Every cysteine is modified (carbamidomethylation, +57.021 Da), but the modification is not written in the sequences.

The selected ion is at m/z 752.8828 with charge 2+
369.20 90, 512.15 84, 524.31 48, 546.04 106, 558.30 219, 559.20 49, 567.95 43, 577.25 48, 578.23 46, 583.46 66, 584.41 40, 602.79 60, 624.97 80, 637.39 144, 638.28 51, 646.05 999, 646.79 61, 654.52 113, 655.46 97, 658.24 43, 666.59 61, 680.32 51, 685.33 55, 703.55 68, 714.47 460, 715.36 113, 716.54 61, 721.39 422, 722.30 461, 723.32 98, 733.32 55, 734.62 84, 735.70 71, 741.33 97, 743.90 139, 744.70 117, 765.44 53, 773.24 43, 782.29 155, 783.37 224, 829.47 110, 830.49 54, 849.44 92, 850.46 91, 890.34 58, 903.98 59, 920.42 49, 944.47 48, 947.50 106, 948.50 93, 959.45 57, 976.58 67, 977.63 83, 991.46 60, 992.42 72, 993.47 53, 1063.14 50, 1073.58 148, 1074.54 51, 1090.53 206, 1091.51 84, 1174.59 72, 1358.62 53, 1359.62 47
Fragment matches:
558.30,y5
714.47,y6
829.47,y7
976.58,y8
1090.53,y9
546.04,y9++
646.05,y11++
703.55,y12++
947.50,b8
1358.62,b12
959.45,y8-NH3
1073.58,y9-NH3
512.15,b5-NH3
743.90,p-H2O++
559.20,y5 13C
715.36,y6 13C
830.49,y7 13C
1074.54,y9-NH3 13C
1091.51,y9 13C
1359.62,b12 13C
Top candidate: VDSINFDRPENAK
ID confidence: 99%
Elemental formula: C64H101N19O23; Calculated mass: 1503.7318 Da; Mass error: +12.8 ppm; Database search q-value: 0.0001

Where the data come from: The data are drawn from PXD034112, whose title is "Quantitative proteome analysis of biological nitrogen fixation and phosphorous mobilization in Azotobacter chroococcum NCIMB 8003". Recorded for this sample: organism: Azotobacter chroococcum; strain: NCIMB 8003; material: cells. Protease used: trypsin. Tandem mass spectra were obtained on Orbitrap Fusion by means of CID fragmentation. Fragment tolerance: 0.5 m/z.